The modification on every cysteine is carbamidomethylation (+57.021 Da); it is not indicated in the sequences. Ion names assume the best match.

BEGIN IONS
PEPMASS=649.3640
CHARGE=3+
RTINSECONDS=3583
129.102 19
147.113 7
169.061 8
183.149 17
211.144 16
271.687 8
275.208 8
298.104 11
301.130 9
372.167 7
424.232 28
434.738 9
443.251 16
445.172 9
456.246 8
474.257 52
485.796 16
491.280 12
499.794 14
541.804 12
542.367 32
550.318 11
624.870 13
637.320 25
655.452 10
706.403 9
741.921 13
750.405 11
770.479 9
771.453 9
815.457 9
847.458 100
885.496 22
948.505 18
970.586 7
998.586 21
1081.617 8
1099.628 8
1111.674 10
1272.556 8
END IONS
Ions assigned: [(129.102, "y1-H2O"), (147.113, "y1"), (183.149, "int(PL-CO)"), (211.144, "int(PL)"), (424.232, "y7++"), (434.738, "b7-NH3++"), (443.251, "b7++"), (456.246, "y4-H2O"), (474.257, "y4"), (491.280, "b8-NH3++"), (499.794, "b8++"), (541.804, "b9-NH3++"), (550.318, "b9++"), (637.320, "y5"), (750.405, "y6"), (771.453, "b6"), (847.458, "y7"), (885.496, "b7"), (948.505, "y8"), (970.586, "a8"), (998.586, "b8"), (1081.617, "b9-H2O"), (1099.628, "b9")]
Likeliest peptide: KRPLFENLTPLYPTEK (confidence 0.99)
Mods: none; Elemental formula: C91H144N22O25; Intensity explained: 71%; From protein: Transcription termination factor Rho (rho, A0AA86AJW6); Residues: 185-200; Protein's organism: Sulfurospirillum multivorans; Precursor neutral mass: 1945.070 Da
Apparently also in the isolation window: EGEFAYHIEVDLPGIKK, 3+, precursor 649.01. Ions: y2 275.208, y5 542.367, y6 655.452, y7 770.479, y10 1111.674

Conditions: The study's record names Sulfurospirillum multivorans and Sulfurospirillum cavolei NBRC 109482. Recorded for this sample: material: cells; extract: crude extract, short SDS gel cleanup. Proteolytic enzyme: trypsin. Data were collected with HCD fragmentation on Orbitrap Fusion.